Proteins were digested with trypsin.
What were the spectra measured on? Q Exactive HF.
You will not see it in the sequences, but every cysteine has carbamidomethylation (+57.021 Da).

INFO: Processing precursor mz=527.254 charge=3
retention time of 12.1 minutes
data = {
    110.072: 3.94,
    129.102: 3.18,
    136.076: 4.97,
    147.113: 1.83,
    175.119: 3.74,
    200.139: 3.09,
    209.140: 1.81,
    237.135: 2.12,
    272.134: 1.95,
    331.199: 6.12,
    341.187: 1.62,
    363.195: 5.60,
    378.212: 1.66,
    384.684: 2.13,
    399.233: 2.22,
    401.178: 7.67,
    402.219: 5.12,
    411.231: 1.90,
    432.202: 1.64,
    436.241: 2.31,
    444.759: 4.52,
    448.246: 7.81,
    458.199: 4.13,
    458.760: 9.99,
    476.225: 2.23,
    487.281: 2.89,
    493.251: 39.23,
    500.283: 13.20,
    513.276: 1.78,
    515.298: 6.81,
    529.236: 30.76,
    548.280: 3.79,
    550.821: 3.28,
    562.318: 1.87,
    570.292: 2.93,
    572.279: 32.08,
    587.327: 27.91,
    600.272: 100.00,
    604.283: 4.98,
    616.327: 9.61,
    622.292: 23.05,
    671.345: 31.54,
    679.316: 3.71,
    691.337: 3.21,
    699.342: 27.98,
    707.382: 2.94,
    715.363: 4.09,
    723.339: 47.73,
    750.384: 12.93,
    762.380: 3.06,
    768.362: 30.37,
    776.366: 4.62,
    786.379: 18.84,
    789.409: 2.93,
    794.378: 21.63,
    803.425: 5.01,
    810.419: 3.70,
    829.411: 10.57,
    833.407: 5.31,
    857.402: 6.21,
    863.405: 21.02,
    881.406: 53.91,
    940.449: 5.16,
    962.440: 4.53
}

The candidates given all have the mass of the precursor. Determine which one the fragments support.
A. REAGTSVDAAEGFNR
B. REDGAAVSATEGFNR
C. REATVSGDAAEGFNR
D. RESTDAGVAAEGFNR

REDGAAVSATEGFNR, labeled B. Matching b and y ions: 3 for A, 13 for B, 3 for C and 4 for D.

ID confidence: 0.99
What each peak is: 600.272 -> b6, 881.406 -> y8, 723.339 -> y6, 493.251 -> y4, 572.279 -> a6, 671.345 -> a7, 529.236 -> b5, 768.362 -> b8-18, 699.342 -> b7, 622.292 -> y5, 794.378 -> y7, 863.405 -> y8-18, 786.379 -> b8, 829.411 -> a9, 401.178 -> b3, 857.402 -> b9, 940.449 -> b10-18, 604.283 -> y5-18, 776.366 -> y7-18, 458.199 -> b4, 175.119 -> y1, 476.225 -> y4-17, 384.684 -> b8-18^2, 272.134 -> y2-17, 432.202 -> y8-18^2